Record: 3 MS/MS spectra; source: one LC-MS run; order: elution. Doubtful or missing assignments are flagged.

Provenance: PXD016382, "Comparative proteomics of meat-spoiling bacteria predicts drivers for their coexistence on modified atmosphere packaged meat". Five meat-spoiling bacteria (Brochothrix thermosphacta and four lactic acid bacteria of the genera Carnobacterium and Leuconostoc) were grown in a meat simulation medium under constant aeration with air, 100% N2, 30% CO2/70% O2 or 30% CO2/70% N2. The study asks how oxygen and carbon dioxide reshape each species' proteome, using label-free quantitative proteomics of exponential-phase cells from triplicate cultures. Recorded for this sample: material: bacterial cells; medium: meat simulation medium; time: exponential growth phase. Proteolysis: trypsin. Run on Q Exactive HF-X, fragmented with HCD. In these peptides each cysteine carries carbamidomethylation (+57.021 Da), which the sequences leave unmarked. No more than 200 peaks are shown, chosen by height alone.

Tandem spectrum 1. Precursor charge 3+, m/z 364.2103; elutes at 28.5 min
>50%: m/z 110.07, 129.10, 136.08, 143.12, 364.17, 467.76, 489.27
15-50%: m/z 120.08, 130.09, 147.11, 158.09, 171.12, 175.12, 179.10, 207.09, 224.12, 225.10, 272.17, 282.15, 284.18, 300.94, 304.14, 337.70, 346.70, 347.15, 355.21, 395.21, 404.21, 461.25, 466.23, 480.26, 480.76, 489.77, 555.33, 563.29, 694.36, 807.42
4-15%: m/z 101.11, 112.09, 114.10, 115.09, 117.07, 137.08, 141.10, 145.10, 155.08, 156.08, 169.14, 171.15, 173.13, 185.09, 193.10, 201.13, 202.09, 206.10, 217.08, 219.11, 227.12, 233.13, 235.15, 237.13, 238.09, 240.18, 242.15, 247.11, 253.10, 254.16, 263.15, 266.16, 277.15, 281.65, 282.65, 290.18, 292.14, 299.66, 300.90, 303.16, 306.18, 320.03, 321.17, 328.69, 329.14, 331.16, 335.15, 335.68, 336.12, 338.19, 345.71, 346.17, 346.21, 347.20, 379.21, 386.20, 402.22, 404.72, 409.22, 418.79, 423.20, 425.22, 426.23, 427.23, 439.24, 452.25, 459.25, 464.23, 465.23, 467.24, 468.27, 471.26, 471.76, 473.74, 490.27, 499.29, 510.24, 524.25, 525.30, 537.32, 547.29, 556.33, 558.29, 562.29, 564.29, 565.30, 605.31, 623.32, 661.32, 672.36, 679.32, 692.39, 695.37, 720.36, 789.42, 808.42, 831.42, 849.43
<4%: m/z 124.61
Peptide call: no reliable match

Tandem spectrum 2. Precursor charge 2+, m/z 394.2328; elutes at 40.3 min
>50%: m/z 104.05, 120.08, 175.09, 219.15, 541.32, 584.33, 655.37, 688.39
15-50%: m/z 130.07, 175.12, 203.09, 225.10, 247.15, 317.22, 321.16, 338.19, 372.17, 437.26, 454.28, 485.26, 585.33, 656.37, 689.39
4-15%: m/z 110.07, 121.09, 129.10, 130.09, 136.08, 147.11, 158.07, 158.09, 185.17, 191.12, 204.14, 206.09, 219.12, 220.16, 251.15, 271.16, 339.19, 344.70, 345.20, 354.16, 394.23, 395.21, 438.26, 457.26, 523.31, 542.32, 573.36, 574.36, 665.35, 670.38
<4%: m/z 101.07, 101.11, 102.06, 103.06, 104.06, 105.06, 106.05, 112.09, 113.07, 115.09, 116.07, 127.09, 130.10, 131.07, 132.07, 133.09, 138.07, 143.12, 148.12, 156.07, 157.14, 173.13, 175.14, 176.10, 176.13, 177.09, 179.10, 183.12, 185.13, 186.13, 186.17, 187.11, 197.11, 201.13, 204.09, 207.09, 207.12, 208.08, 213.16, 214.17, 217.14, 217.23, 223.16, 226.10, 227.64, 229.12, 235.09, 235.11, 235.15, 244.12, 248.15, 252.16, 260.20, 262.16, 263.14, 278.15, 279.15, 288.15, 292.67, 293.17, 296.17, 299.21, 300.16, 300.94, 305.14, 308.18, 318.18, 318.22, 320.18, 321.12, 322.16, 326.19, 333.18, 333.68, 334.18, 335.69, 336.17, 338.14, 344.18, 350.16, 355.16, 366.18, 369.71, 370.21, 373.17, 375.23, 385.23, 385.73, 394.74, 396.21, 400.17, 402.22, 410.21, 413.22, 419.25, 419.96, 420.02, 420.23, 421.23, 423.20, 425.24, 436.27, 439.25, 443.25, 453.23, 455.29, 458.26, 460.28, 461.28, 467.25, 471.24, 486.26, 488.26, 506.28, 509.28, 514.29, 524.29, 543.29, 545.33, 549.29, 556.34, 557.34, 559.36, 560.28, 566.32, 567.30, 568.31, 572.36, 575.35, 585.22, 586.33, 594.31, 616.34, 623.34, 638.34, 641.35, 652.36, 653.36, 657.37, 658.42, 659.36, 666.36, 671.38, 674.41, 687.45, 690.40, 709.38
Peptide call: not identified

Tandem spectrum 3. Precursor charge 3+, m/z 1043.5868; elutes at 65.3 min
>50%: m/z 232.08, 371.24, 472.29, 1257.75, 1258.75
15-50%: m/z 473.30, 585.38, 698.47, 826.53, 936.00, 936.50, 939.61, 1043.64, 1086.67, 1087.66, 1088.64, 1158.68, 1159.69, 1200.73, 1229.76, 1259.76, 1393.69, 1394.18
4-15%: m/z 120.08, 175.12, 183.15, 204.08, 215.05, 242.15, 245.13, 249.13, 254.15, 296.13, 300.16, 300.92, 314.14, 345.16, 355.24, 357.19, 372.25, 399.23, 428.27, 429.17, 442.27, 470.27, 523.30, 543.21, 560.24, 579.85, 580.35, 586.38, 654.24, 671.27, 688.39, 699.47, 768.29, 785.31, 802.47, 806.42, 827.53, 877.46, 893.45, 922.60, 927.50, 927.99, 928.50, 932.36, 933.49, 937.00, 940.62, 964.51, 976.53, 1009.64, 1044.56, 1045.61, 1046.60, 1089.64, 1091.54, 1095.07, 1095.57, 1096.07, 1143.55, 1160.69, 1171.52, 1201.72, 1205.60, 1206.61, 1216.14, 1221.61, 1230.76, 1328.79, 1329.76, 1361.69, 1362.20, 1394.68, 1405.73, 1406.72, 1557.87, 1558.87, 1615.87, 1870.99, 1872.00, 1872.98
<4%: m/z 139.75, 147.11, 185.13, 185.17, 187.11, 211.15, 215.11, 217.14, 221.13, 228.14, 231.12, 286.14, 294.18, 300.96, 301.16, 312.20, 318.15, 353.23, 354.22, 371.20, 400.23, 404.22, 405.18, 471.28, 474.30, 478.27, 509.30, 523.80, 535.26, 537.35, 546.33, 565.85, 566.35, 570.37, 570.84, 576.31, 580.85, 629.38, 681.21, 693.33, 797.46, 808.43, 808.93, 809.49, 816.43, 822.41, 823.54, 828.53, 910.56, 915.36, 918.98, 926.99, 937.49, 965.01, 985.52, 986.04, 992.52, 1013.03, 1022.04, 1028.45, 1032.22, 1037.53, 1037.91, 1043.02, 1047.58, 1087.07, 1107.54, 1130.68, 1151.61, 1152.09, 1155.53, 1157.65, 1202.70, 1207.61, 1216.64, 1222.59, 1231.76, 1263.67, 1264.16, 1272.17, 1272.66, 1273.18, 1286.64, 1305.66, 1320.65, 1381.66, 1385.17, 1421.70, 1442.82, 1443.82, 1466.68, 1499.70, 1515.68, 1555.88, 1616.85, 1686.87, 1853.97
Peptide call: no confident match